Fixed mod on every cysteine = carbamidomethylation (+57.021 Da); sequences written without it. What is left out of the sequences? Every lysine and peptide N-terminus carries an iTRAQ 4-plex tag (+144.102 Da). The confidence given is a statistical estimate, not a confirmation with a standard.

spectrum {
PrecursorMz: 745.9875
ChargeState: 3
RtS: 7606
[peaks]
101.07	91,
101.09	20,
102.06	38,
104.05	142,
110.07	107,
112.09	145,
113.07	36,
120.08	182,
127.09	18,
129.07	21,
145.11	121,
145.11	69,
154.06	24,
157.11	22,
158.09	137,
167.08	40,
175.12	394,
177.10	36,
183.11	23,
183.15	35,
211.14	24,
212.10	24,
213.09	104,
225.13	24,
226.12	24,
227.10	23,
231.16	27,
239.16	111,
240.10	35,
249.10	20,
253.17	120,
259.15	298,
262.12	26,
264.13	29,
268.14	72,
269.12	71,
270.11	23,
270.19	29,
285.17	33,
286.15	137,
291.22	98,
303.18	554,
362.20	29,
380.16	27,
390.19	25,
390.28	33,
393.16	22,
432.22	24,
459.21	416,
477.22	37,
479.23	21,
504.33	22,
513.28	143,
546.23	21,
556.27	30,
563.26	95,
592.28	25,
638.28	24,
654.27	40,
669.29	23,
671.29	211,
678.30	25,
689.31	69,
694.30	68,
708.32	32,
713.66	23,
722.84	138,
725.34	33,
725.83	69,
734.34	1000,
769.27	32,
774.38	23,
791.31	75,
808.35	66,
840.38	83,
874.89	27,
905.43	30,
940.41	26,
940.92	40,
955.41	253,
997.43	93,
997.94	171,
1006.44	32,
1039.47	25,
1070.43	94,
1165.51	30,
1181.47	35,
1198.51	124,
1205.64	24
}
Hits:
  NMS[+79.9663]PDLRQDFNMMEQR (almost certain)
Molecular formula: C85[13C]3H143N27[15N]O32PS3; Error: +0.6 ppm; Matched intensity: 75%; Cleavages seen: 13 of 15; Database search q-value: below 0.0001; Protein match: Gamma-adducin (Add3, Q9QYB5); Protein positions: 40-55; Order not fixed by the main ion series: P4-D5, L6-R7
Matched peaks:
| m/z | ion |
|---|---|
| 734.34 | y11^2 |
| 303.18 | y2 |
| 459.21 | b3-H3PO4 |
| 175.12 | y1 |
| 259.15 | b1 |
| 955.41 | y7 |
| 671.29 | b5-H3PO4 |
| 120.08 | immonium F |
| 112.09 | immonium R-NH3 |
| 513.28 | int DLRQ |
| 104.05 | immonium M |
| 722.84 | b11-H3PO4^2 |
| 158.09 | y1-NH3 |
| 286.15 | y2-NH3 |
| 1198.51 | y9 |
| 145.11 | intact tag |
| 213.09 | int PD |
| 563.26 | y4 |
| 1070.43 | y8 |
| 101.07 | immonium Q |
| 840.38 | y13^2 |
| 791.31 | y6-NH3 |
| 725.83 | y11-NH3^2 |
| 694.30 | y5 |
| 808.35 | y6 |
| 940.92 | y15-H3PO4^2+i |
| 102.06 | immonium E |
| 1181.47 | y9-NH3 |
| 285.17 | y2-H2O |
| 725.34 | y11-H2O^2 |
| 769.27 | b5 |
| 556.27 | b4-H3PO4 |
| 362.20 | a2 |
| 270.19 | int LR |
| 874.89 | y14-H3PO4^2 |
| 231.16 | a1 |
| 940.41 | y15-H3PO4^2 |
| 262.12 | int FN |
| 592.28 | b9-H3PO4^2 |
| 390.19 | b2 |
| 432.22 | y3 |
| 669.29 | y10-NH3^2 |
| 157.11 | y1-H2O |
| 393.16 | int FNM |
| 546.23 | y4-NH3 |

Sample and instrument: The sample comes from Mus musculus. Sample conditions: material: primary astrocytes; extract: singly phosphorylated peptides; fraction: 2. Digested with trypsin. Data were collected on Q Exactive.